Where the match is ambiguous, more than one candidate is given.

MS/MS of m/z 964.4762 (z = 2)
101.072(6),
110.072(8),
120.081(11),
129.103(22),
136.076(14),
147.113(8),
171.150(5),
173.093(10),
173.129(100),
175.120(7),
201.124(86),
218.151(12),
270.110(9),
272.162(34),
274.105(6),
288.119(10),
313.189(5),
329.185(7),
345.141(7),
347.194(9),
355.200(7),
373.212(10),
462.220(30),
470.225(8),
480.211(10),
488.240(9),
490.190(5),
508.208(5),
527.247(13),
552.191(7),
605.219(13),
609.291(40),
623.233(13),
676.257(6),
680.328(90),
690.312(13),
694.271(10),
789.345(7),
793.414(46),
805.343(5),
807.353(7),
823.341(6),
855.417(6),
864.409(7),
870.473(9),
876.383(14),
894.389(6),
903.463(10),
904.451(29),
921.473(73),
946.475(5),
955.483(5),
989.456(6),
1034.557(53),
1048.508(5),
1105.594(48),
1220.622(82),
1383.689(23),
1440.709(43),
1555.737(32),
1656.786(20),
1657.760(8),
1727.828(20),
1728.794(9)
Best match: TVATDGYDAIQIAFDEAK (99%)
Mass error: +8.7 ppm | Bonds covered: 16 of 17 | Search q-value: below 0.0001 | From protein: Large ribosomal subunit protein uL3 (rplC, Q72CI0) | Protein's organism: Nitratidesulfovibrio vulgaris | Observed mass: 1926.938 Da
Ion assignments:
147.11,y1+
218.15,y2+
347.19,y3+
462.22,y4+
609.29,y5+
680.33,y6+
793.41,y7+
921.47,y8+
1034.56,y9+
1105.59,y10+
1220.62,y11+
1383.69,y12+
1440.71,y13+
1555.74,y14+
1656.79,y15+
1727.83,y16+
864.41,y16++
201.12,b2+
272.16,b3+
373.21,b4+
488.24,b5+
894.39,b9+
129.10,y1-H2O+
329.19,y3-H2O+
903.46,y8-H2O+
904.45,y8-NH3+
355.20,b4-H2O+
470.23,b5-H2O+
527.25,b6-H2O+
690.31,b7-H2O+
805.34,b8-H2O+
876.38,b9-H2O+
989.46,b10-H2O+
173.13,a2+
173.09,internal AT
270.11,internal ATD-H2O
274.11,internal TDG
288.12,internal ATD
313.19,internal AIQ
345.14,internal ATDG
101.07,immonium Q
120.08,immonium F
136.08,immonium Y

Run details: Species in the dataset: Nitratidesulfovibrio vulgaris str. Hildenborough and Methanococcus maripaludis S2. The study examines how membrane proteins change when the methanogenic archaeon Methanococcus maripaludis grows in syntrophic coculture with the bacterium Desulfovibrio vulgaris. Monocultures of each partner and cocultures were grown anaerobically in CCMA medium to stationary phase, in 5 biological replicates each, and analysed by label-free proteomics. Protein cleavage by trypsin. These are HCD spectra acquired on Orbitrap Exploris 480.